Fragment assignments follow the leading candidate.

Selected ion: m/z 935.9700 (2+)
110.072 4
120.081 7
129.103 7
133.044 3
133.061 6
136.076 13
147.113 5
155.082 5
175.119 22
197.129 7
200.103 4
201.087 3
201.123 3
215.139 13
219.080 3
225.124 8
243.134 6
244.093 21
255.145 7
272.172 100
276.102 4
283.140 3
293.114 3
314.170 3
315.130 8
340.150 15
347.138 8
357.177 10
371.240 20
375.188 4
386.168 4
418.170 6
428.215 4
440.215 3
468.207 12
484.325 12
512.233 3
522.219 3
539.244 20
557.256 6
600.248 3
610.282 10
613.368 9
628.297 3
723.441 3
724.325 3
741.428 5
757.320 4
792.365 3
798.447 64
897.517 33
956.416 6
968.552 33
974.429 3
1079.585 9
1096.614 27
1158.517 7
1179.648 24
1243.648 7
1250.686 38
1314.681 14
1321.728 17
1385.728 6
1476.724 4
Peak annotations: {"y1": 175.12, "int VP": 197.13, "int QA": 200.10, "a2": 215.14, "int AM(ox)": 219.08, "b2-H2O": 225.12, "b2": 243.13, "int DQ": 244.09, "y2-NH3": 255.15, "y2": 272.17, "int M(ox)Q": 276.10, "int DQA": 315.13, "b3-H2O": 340.15, "int AM(ox)Q": 347.14, "int LDQ": 357.18, "y3": 371.24, "int DQAA": 386.17, "int LDQA": 428.22, "b4-H2O": 468.21, "y4": 484.33, "b5-H2O": 539.24, "b5": 557.26, "b6-H2O": 610.28, "y5": 613.37, "b6": 628.30, "y6": 741.43, "b7-H2O": 757.32, "y7": 798.45, "y8": 897.52, "b9-H2O": 956.42, "y9": 968.55, "b9": 974.43, "y10-NH3": 1079.59, "y10": 1096.61, "y11-CH4SO": 1179.65, "y11": 1243.65, "y12-CH4SO": 1250.69, "y12": 1314.68, "y13-CH4SO": 1321.73, "y13": 1385.73}
Candidate: ELDQAAM(ox)QAVGQELVPR (confidence 0.99)
Molecular formula: C78H131N23O28S
Precursor error: -0.0 ppm
Share of listed intensity explained: 85%
Observed mass: 1869.925 Da
Order taken from the database: E1-L2, D3-Q4

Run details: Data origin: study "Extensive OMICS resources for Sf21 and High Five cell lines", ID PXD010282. Organisms in this study: Spodoptera frugiperda and Trichoplusia ni. Sample conditions: strain: Sf21; material: cells; extract: tryptic peptides, high pH reversed-phase prefractionated; method: MaxQuant Andromeda peak list, HCD FTMS. The digest was prepared with trypsin. Fragments with a clear isotope pattern were recalculated as singly charged ions.